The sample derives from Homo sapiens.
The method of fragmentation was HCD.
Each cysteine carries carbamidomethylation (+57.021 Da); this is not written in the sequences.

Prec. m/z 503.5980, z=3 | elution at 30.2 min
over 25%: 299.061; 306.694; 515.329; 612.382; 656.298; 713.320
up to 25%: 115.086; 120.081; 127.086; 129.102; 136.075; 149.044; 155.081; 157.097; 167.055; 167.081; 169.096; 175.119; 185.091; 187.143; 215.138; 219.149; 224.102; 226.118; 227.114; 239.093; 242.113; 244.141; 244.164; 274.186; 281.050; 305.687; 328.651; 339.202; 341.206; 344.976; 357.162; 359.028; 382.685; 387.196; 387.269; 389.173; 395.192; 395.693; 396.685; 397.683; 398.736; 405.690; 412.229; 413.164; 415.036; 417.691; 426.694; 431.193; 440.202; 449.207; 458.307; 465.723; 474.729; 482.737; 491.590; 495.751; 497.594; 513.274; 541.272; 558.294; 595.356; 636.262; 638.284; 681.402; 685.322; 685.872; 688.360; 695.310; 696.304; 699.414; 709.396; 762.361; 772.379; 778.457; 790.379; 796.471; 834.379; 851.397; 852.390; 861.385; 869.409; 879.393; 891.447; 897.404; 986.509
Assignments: 127.086 [internal GP-CO], 155.081 [internal GP], 157.097 [internal PS-CO], 167.081 [internal PS-H2O], 169.096 [internal PA], 175.119 [y_1], 185.091 [internal PS], 224.102 [internal GPS-H2O], 226.118 [internal PGA], 227.114 [b_2-NH3], 242.113 [internal GPS], 244.141 [b_2], 274.186 [y_2], 306.694 [y_6++], 328.651 [b_6++], 339.202 [internal PGAL], 341.206 [y_7-H2O++], 357.162 [b_7++], 387.269 [y_3], 396.685 [b_8-H2O++], 398.736 [y_8++], 405.690 [b_8++], 412.229 [b_4], 413.164 [internal PAED], 440.202 [b_9-H2O++], 449.207 [b_9++], 458.307 [y_4], 497.594 [prec-H2O+++], 513.274 [a_5], 515.329 [y_5], 541.272 [b_5], 595.356 [y_6-NH3], 612.382 [y_6], 638.284 [b_6-H2O], 656.298 [b_6], 681.402 [y_7-H2O], 685.322 [a_7], 695.310 [b_7-H2O], 699.414 [y_7], 713.320 [b_7], 778.457 [y_8-H2O], 796.471 [y_8], 869.409 [a_9], 879.393 [b_9-H2O], 897.404 [b_9]
Assignment: SRPAEDGPSPGALVR [0.99]
Mods: none
Elemental formula: C63H105N21O22
Error: -1.4 ppm
Explained intensity: 74%
Cleavages seen: 12 of 14
Neutral mass: 1507.772 Da
Order taken from the database: S1-R2, P3-A4